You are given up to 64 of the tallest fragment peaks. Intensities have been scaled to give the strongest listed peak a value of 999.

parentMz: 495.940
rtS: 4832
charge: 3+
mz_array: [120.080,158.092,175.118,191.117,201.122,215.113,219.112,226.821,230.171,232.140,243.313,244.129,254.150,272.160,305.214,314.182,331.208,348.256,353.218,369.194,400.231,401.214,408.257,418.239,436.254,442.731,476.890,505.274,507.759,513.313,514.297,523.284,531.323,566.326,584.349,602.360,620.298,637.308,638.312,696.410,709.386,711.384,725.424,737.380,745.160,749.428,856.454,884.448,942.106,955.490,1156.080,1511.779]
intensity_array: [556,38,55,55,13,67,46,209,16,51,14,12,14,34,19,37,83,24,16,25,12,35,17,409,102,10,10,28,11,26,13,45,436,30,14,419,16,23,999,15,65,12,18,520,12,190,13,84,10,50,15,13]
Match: [TMTpro]-MSDVFALSVGR - 99%
Backbone bonds with an ion: 10 of 10
Organism: Bdellovibrio bacteriovorus
Order not shown by the fragments: none
Annotated peaks: b3 = 638.312 | immonium F = 120.080 | b4 = 737.380 | y5 = 531.323 | y6 = 602.360 | y4 = 418.239 | y7 = 749.428 | b1 = 436.254 | b5 = 884.448 | y3 = 331.208 | y2-NH3 = 215.113 | a4 = 709.386 | y1 = 175.118 | internal FA-CO = 191.117 | y2 = 232.140 | b6 = 955.490 | internal FA = 219.112 | b2 = 523.284 | y1-NH3 = 158.092 | y3-NH3 = 314.182 | y4-NH3 = 401.214 | internal ALS = 272.160 | b2-H2O = 505.274 | y5-H2O = 513.313 | whole tag = 305.214 | a1 = 408.257 | b3-H2O = 620.298 | internal ALS-H2O = 254.150 | y6-H2O = 584.349 | y5-NH3 = 514.297 | internal LS = 201.122 | a5 = 856.454 | internal SVG = 244.129 | y4-H2O = 400.231

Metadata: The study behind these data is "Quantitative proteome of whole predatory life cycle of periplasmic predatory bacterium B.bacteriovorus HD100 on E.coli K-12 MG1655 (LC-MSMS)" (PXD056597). Sample species: Bdellovibrio bacteriovorus HD100. The sample: strain: HD100 and K-12 MG1655; material: cell pellet; genotype: wild type; medium: Ca/HEPES buffer. Proteins were cut into peptides with trypsin. Run on Orbitrap Fusion Lumos.